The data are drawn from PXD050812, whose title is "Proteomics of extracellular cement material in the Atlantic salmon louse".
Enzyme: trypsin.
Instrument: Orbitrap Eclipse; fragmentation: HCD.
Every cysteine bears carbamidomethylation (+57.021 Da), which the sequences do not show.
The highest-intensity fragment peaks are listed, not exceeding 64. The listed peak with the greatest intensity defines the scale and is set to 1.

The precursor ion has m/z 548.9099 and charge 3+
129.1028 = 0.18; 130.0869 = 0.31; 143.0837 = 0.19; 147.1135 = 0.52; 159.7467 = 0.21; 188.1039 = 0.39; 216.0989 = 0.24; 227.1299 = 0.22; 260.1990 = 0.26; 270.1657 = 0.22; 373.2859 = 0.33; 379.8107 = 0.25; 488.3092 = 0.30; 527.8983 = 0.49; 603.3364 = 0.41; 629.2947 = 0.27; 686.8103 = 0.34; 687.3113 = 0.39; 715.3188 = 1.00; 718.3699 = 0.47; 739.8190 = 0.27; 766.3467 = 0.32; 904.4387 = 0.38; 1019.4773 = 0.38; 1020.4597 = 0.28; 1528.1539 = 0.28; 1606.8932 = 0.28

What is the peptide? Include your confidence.
1) NTGDTHDWDDDLLK (high, 99%)

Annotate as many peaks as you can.
715.3188 is y(12)^2; 147.1135 is y(1); 718.3699 is y(6); 603.3364 is y(5); 188.1039 is a(2); 687.3113 is y(11)^2 13C; 1019.4773 is y(8); 904.4387 is y(7); 686.8103 is y(11)^2; 373.2859 is y(3); 130.0869 is y(1)-NH3; 488.3092 is y(4); 629.2947 is y(10)^2; 260.1990 is y(2); 216.0989 is b(2); 129.1028 is y(1)-H2O

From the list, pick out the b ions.
b2.